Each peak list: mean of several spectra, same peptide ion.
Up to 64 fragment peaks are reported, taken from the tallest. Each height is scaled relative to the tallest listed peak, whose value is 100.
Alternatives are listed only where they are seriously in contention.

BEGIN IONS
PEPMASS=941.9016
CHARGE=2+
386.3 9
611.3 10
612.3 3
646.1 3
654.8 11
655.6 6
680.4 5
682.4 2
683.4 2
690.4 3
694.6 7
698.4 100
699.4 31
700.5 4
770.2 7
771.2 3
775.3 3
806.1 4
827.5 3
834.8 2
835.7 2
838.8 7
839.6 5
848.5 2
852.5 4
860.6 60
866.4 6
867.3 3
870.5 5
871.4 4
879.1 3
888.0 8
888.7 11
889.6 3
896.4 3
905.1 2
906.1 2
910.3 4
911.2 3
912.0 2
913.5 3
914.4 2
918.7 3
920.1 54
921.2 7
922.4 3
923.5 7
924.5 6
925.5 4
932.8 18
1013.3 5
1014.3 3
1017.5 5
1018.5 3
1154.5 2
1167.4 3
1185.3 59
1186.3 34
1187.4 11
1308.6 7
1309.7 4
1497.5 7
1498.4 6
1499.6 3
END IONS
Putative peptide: C(+39.99)EAC(+57.02)APGHFGDPSKPGGR (0.99)
Mods: cyclised carbamidomethylation on C1 and carbamidomethylation on C4
Calculated monoisotopic mass: 1881.7887 Da
Bonds covered: 7 of 17
From protein: Laminin subunit beta-2 (Lamb2, P15800)
Organism: Rattus norvegicus
Stretches of unproven order: C1-C4, P6-G7, G10-D11, P12-K14, P15-R18
Assignments:
y4	386.3
y13 2+	654.8
y7-H2O	680.4
y14 2+	690.4
y7	698.4
y7 isotope	699.4
y9-H2O	852.5
b8	866.4
b8 isotope	867.3
p-H2O 2+	932.8
b9	1013.3
b9 isotope	1014.3
y10	1017.5
y10 isotope	1018.5
y11	1154.5
b11-H2O	1167.4
b11	1185.3
b11 isotope	1186.3
y13	1308.6
y13 isotope	1309.7
b14	1497.5
b14 isotope	1498.4

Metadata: The analysed material came from Rattus norvegicus. For these spectra the fragmentation method was CID. Fragments were measured at unit resolution, so match them within 0.5 m/z.